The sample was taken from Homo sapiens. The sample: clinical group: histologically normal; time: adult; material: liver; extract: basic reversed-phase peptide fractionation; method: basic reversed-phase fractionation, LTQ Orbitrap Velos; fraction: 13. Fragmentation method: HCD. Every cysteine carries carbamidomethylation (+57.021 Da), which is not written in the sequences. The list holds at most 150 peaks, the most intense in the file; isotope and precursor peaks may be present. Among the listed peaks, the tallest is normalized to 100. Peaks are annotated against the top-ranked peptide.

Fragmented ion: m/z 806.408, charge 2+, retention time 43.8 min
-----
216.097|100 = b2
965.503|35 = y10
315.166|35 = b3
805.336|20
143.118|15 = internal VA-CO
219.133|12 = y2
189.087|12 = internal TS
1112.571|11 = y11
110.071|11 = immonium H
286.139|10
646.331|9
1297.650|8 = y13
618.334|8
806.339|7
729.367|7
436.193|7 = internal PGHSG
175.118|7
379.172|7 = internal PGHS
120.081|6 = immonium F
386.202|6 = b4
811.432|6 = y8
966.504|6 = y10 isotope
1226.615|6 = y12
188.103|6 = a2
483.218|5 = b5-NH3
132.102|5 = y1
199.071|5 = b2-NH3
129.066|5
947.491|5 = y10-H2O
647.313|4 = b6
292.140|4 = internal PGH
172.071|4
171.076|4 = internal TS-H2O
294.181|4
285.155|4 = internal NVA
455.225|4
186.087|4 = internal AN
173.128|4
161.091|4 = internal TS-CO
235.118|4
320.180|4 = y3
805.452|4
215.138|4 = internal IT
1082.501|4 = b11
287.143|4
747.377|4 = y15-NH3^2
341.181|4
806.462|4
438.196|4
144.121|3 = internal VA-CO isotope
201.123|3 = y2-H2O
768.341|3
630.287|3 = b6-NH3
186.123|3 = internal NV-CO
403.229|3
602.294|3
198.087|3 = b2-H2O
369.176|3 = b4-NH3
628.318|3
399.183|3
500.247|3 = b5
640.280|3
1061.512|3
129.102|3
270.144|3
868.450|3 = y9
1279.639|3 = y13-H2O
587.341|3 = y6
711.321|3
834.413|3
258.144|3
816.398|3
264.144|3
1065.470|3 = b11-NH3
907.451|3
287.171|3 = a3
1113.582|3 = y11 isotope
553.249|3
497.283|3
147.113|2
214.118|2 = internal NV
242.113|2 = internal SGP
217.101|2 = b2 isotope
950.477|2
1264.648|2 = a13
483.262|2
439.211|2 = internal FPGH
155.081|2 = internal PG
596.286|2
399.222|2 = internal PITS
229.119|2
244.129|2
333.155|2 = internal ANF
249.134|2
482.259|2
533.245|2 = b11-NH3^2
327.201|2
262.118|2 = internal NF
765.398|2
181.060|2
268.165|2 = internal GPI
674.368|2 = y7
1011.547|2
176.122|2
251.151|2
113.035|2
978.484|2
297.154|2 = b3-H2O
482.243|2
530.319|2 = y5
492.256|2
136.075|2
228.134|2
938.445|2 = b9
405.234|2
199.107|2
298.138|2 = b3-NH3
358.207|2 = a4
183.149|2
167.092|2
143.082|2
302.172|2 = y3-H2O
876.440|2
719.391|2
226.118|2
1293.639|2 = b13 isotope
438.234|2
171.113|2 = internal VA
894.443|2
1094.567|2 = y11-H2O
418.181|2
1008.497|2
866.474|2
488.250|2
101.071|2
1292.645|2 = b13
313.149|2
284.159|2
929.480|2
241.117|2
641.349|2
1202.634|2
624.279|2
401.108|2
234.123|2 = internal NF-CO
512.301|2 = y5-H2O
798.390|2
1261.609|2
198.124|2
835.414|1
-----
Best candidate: TNVANFPGHSGPITSI (very strong, 99%)
Modified residues: none | Backbone bonds with an ion: 13 of 15 | From protein: Pre-mRNA-processing factor 19 (PRPF19, Q9UMS4) | Location: 383-398 | Neutral mass: 1610.801 Da | Order not shown by the fragments: T1-N2, P12-I13